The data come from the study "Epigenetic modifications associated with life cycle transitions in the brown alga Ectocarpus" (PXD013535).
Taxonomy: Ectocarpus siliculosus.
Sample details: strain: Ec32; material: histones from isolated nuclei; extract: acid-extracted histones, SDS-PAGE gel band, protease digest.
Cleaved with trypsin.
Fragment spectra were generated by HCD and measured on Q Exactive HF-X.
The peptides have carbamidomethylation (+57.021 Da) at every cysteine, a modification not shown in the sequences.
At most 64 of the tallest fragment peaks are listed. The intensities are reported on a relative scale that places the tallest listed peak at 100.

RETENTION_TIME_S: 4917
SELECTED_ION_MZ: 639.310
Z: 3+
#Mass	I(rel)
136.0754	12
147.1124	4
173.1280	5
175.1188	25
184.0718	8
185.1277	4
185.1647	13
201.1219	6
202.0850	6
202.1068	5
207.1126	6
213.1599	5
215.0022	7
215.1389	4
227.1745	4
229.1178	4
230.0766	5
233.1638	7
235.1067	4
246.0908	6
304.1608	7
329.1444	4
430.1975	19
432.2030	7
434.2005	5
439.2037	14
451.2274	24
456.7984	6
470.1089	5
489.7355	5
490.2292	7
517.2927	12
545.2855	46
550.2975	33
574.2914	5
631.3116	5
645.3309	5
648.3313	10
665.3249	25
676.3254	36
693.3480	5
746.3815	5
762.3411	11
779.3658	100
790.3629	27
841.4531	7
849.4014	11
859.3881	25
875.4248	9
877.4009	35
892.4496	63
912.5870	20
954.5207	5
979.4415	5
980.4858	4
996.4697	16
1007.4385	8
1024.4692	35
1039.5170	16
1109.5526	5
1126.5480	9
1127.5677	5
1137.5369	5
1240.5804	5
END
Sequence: RGMSIMNSFINDVFER - confident, 99%
Theoretical neutral mass: 1914.9080 Da
Explained intensity: 78%
Bonds covered: 12 of 15
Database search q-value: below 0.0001
Source protein: Histone H2B (Esi_0037_0094, D7FWI8)
Taxon: Ectocarpus siliculosus
Neutral mass: 1914.908 Da
Peaks accounted for: y6+ = 779.37; y7+ = 892.45; b5+ = 545.29; b6+ = 676.33; b8+ = 877.40; b9+ = 1024.47; y4+ = 550.30; b7+ = 790.36; y1+ = 175.12; b8-H2O+ = 859.39; y5+ = 665.32; y3+ = 451.23; b8-H2O++ = 430.20; y8+ = 1039.52; a9+ = 996.47; b8++ = 439.20; a5+ = 517.29; a8+ = 849.40; y6-NH3+ = 762.34; a6+ = 648.33; y9+ = 1126.55; y7-NH3+ = 875.42; b9-NH3+ = 1007.44; int. FIND = 490.23; b4+ = 432.20; y2+ = 304.16; int. SF-CO = 207.11; int. MN = 246.09; int. SI = 201.12; int. ND = 230.08; int. SI-CO = 173.13; y3-NH3+ = 434.20; int. NDV = 329.14; int. SF = 235.11